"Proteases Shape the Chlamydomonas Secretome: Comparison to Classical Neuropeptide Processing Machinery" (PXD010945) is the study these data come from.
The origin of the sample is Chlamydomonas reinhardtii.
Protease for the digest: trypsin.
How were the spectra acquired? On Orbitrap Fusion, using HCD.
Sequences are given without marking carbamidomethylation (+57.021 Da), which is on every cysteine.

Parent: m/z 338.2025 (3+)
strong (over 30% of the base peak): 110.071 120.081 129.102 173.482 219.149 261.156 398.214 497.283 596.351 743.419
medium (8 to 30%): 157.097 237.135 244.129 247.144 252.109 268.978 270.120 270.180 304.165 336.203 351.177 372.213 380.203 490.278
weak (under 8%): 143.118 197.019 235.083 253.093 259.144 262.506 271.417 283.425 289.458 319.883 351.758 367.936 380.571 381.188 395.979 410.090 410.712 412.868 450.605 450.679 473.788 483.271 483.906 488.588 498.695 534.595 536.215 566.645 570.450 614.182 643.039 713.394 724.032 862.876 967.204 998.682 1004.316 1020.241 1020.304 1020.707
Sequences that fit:
  LGVFVVHNK: 0.99
PTMs: none | Elemental formula: C48H77N13O11 | Error: -0.9 ppm | Intensity explained: 52% | Protein: Uncharacterized protein (CHLRE_04g217934v5, A0A2K3DTH0) | Residues: 150-158 | Protein's organism: Chlamydomonas reinhardtii | Measured neutral mass: 1011.586 Da
Fragment matches: F immonium 120.081 | y1-18 129.102 | y3 398.214 | y6 743.419 | y2 261.156 | y4 497.283 | y5 596.351 | H immonium 110.071 | internal VVH 336.203 | y6(2+) 372.213 | internal GVF 304.165 | internal VHN 351.177 | y2-17 244.129 | y3-18 380.203 | b3 270.180 | y3-17 381.188 | a2 143.118 | internal FVVH 483.271